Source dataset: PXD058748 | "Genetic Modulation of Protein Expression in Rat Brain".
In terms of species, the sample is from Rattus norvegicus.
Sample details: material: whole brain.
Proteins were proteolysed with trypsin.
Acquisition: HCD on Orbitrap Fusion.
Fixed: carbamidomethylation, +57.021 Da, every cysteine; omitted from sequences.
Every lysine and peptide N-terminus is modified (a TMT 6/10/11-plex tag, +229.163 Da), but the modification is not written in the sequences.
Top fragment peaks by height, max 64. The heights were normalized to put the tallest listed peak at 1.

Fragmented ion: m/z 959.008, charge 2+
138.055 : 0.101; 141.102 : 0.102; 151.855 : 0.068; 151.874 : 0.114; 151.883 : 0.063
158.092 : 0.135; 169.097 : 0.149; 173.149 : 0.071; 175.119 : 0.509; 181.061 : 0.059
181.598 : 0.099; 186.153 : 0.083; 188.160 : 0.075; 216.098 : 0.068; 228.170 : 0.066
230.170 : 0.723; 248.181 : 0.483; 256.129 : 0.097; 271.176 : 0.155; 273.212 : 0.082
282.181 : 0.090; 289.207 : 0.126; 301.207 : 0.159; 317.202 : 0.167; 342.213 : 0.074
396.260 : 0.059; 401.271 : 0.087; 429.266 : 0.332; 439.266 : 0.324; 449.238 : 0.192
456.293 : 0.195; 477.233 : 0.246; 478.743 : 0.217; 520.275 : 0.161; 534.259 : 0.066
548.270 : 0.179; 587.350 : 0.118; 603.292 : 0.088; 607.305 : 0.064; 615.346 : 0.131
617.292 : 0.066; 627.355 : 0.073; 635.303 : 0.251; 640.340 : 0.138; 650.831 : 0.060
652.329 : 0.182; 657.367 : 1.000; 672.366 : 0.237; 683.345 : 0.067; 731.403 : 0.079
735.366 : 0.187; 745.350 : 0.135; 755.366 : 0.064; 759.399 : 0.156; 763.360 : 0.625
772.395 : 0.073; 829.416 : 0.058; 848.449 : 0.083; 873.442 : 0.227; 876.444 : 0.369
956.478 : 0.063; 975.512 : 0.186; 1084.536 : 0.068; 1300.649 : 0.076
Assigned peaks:
141.10	int. PA-28
158.09	y1-17
169.10	int. PA
175.12	y1
216.10	int. SQ
230.17	cleaved tag
256.13	int. SPA
271.18	y2-17
282.18	int. PAL
289.21	a1
317.20	b1
342.21	y3-17
439.27	y4-17
449.24	a2
456.29	y4
477.23	b2
520.28	a3
548.27	b3
607.31	a4
617.29	b4-18
635.30	b4
640.34	y6-17
657.37	y6
735.37	a5
745.35	b5-18
755.37	y7-17
763.36	b5
772.40	y7
829.42	y8
848.45	a6
876.44	b6
975.51	b7
Candidates, best first:
* SCASQLVLGDNSPALR 0.99
Mods: only the fixed ones; Formula: C77[13C]4H138N23[15N]O27S; Intensity explained: 64%; Backbone bonds with an ion: 12 of 15; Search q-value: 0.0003; Precursor neutral mass: 1916.001 Da